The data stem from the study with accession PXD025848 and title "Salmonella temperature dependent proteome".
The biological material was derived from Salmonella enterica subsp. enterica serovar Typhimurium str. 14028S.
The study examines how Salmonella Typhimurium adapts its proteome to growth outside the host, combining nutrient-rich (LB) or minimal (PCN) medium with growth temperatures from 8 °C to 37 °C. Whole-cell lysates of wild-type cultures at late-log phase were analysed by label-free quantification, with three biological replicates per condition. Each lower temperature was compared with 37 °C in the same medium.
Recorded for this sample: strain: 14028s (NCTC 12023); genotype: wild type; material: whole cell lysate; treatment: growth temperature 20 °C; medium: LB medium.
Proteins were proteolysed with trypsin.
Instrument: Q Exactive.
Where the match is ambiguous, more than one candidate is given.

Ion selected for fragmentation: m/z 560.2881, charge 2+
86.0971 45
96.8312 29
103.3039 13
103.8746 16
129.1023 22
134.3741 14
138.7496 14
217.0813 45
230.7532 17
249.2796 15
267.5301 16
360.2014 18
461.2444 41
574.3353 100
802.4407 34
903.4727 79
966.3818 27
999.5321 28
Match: TDTDILTGQR, very high, 99%
PTMs: none | Precursor mass error: +4.4 ppm | Backbone bonds with an ion: 5 of 9 | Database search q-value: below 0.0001 | Neutral mass: 1118.562 Da
Fragment assignments:
574.3353 y5
903.4727 y8
217.0813 b2
86.0971 immonium L/I
461.2444 y4
802.4407 y7
360.2014 y3